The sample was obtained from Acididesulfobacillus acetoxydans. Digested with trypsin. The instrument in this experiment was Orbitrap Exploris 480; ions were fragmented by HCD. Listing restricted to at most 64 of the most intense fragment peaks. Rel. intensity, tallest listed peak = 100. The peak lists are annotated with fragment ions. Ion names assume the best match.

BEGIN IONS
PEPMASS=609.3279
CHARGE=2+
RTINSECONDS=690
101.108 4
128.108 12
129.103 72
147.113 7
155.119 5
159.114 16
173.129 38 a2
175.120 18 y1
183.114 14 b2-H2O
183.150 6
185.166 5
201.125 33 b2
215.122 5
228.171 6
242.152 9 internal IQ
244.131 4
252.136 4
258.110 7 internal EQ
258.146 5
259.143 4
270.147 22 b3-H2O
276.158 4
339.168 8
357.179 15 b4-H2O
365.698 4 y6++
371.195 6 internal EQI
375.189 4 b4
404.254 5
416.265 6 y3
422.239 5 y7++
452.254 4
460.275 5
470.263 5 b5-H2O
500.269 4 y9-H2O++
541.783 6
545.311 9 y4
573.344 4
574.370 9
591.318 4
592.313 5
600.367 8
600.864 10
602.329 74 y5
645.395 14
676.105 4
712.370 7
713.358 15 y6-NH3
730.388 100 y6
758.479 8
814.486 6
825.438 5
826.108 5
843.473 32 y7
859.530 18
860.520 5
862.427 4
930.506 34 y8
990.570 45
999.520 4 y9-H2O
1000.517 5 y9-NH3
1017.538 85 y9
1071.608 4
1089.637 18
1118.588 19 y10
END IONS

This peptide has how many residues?
Its length is 11 residues.

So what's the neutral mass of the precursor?
Multiplying (m/z − 1.00728) by 2 gives a neutral mass of 1216.641 Da.

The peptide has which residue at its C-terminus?
Arginine, i.e. R.

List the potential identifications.
- VTSSIQGEQIR	fairly high
Further peaks fit a co-eluting peptide: KVMTIAGLKEK (2+), giving 147.11 = y1, 228.17 = b2, 276.16 = y2, 404.25 = y3, 573.34 = b5, 645.40 = y6, 758.48 = y7, 814.49 = b8, 859.53 = y8, 990.57 = y9, 1089.64 = y10